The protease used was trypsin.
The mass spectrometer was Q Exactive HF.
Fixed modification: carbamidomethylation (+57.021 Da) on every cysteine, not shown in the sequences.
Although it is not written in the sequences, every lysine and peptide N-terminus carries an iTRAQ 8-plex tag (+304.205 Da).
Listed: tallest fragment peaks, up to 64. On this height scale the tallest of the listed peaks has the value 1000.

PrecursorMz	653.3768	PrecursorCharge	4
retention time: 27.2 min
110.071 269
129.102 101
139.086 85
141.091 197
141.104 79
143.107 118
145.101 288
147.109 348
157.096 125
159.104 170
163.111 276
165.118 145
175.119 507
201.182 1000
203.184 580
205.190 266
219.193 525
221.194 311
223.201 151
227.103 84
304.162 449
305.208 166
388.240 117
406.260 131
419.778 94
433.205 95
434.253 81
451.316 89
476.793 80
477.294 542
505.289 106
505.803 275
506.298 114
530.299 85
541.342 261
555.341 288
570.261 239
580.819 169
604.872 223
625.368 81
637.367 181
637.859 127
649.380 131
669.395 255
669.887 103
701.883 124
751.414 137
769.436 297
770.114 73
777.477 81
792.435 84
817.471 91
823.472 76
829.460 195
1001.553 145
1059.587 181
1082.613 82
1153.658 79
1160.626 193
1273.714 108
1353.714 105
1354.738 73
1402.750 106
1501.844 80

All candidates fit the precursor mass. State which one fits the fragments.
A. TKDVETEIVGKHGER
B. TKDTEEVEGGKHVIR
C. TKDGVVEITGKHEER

TKDGVVEITGKHEER, labeled C.

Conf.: confident
Peak assignments: 110.071 -> imm H; 129.102 -> int. GV-CO; 157.096 -> int. GV; 175.119 -> y1; 304.162 -> y2; 406.260 -> b1; 419.778 -> b2++; 433.205 -> y3; 477.294 -> b3++; 505.803 -> b4++; 530.299 -> y6++; 555.341 -> b5++; 570.261 -> y4; 580.819 -> y7++; 604.872 -> b6++; 637.367 -> y8++; 669.395 -> b7++; 701.883 -> y9++; 751.414 -> y10++; 792.435 -> y11-NH3++; 829.460 -> y12++; 1059.587 -> y6; 1160.626 -> y7; 1273.714 -> y8; 1402.750 -> y9; 1501.844 -> y10